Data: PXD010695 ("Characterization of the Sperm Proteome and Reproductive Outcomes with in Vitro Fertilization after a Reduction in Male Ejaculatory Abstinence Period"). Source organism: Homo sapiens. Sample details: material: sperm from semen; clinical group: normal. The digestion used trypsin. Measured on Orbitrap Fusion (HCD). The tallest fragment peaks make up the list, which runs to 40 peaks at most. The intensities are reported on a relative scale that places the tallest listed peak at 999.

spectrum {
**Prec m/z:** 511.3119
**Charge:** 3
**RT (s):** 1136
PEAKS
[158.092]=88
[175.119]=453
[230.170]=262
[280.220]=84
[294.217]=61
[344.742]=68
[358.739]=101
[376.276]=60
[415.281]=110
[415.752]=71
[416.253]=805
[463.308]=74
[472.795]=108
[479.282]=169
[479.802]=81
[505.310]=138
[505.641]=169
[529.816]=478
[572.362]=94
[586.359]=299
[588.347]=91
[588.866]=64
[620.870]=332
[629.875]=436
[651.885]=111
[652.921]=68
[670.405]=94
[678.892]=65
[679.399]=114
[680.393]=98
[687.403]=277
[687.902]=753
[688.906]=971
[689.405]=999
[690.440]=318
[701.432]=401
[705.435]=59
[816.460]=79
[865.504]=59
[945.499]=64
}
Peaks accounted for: 175.12 y1 +R; 588.35 y5; 701.43 y6 +I; 816.46 y7 +D; 945.50 y8 +E; 294.22 b1(2+) +[TMT6plex]-K[TMT6plex]; 358.74 b2(2+) +E; 416.25 b3(2+) +D; 472.80 b4(2+) +I; 529.82 b5(2+) +N; 586.36 b6(2+) +L; 629.88 b7(2+) +S; 158.09 y1-NH3; 620.87 b7-H2O(2+); 670.41 b8-H2O(2+); 505.31 parent-H2O(3+); 505.64 parent-NH3(3+); 230.17 intact tag
Candidates:
1. [TMT6plex]-K[TMT6plex]EDINLSVR (0.99)
Modifications: a TMT 6/10/11-plex tag on the N-terminus and a TMT 6/10/11-plex tag on K1; Calculated monoisotopic mass: 1530.9135 Da; Precursor mass error: +0.2 ppm; Intensity explained: 48%; Bond coverage: 8 of 8; Protein match: Pachytene checkpoint protein 2 homolog (TRIP13, Q15645); Protein positions: 35-43; Precursor neutral mass: 1530.914 Da; Stretches of unproven order: none